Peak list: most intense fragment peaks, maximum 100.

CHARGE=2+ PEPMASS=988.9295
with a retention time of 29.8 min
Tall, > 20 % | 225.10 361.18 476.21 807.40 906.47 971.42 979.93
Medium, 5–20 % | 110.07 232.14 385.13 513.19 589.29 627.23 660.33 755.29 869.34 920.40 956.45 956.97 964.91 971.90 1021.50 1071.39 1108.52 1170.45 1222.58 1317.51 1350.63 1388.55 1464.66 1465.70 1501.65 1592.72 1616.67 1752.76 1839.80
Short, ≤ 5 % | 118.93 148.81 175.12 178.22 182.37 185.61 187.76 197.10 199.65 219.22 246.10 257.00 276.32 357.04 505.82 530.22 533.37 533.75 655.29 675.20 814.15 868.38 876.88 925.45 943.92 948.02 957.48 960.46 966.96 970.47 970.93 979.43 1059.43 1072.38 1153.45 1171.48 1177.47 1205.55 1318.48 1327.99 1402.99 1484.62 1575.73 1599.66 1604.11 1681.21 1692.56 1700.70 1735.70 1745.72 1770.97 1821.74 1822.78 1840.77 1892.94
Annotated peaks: 175.12 (y1); 232.14 (y2); 361.18 (y3); 476.21 (y4); 589.29 (y5); 660.33 (y6); 807.40 (y7); 906.47 (y8); 1021.50 (y9); 1108.52 (y10); 1222.58 (y11); 1350.63 (y12); 1464.66 (y13); 1592.72 (y14); 1752.76 (y15); 876.88 (y15(2+)); 1839.80 (y16); 920.40 (y16(2+)); 225.10 (b2); 385.13 (b3); 513.19 (b4); 627.23 (b5); 755.29 (b6); 869.34 (b7); 1071.39 (b9); 1170.45 (b10); 1317.51 (b11); 1388.55 (b12); 1501.65 (b13); 1616.67 (b14); 1745.72 (b15); 1205.55 (y11-NH3); 868.38 (y15-NH3(2+)); 1822.78 (y16-NH3); 1153.45 (b10-NH3); 1484.62 (b13-NH3); 1599.66 (b14-NH3); 197.10 (a2); 979.93 (p-H2O(2+)); 110.07 (imm H)
Interpretation: HSC(+57.02)QNQNSDVFALDEGR - secure
Chemical formula: C79H121N27O31S
Intensity explained: 73%

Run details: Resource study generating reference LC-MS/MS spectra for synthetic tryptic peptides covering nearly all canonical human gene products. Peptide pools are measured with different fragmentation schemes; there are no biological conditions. Experimental condition: run type: standard. Fragmentation method: HCD. The peptides are synthetic standards.